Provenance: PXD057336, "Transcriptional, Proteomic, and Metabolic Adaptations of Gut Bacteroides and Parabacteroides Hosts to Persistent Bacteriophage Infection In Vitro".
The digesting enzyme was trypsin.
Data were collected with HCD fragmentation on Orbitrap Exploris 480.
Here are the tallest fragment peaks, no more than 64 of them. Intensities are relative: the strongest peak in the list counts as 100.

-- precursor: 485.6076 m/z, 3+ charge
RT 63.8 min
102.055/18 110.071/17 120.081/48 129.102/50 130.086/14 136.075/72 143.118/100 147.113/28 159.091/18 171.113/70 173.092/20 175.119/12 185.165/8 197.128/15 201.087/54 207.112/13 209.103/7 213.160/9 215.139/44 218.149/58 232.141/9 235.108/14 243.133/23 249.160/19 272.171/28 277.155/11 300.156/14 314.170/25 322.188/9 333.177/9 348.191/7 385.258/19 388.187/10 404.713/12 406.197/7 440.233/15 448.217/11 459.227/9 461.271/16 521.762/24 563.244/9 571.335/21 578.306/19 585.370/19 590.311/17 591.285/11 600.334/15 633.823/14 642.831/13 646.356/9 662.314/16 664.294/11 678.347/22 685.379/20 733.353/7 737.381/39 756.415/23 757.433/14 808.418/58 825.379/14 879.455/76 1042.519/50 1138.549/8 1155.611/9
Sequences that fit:
  TKQEIVANWLPR - 90%
Theoretical neutral mass: 1453.8041 Da | Mass error: -2.2 ppm | Explained intensity: 12% | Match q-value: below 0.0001 | Precursor neutral mass: 1453.801 Da
Peak labels: y2 (272.171) | y6 (756.415) | y4 (571.335) | y5 (685.379) | y3 (385.258) | E immonium (102.055) | W immonium (159.091) | b5 (600.334) | y1 (175.119)
Apparently also in the isolation window: VAELYAAFEKDAK, charge 3, m/z 485.59; its peaks: y1 (147.113) | b2 (171.113) | y2 (218.149) | b3 (300.156) | y3 (333.177) | y4 (461.271) | y5 (590.311) | y6 (737.381) | y7 (808.418) | y8 (879.455) | y9 (1042.519) | y10 (1155.611)